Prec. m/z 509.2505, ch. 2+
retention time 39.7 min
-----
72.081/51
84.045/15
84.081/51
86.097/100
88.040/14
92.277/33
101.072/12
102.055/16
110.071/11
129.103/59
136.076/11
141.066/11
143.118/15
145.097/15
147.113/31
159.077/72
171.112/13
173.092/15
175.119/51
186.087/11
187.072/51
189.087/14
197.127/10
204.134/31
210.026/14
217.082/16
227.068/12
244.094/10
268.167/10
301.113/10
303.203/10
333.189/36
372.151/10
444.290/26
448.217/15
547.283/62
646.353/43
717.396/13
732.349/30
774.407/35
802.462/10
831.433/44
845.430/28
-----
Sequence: DAGGAVVDSAR
Confidence: near certain, 99%
Modified residues: none | Formula: C40H68N14O17 | Monoisotopic mass: 1016.4887 Da | Precursor error: -2.2 ppm | Intensity explained: 49% | Backbone bonds with an ion: 8 of 10 | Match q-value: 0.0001
Peak labels:
72.08 → immonium V
88.04 → a1
143.12 → int AV-CO
159.08 → a2
171.11 → int AV
175.12 → y1
186.09 → int AGG
187.07 → b2
244.09 → b3
301.11 → b4
333.19 → y3
372.15 → b5
448.22 → y4
547.28 → y5
646.35 → y6
717.40 → y7
774.41 → y8
831.43 → y9

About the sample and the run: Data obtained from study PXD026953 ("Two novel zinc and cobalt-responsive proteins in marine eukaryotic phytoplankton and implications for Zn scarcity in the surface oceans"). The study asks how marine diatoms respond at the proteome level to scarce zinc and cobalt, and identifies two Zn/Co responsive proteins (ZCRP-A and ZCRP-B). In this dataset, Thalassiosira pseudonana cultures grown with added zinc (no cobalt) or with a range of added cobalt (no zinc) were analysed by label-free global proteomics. Peptides were generated by digestion with trypsin. Mass spectrometer: Q Exactive.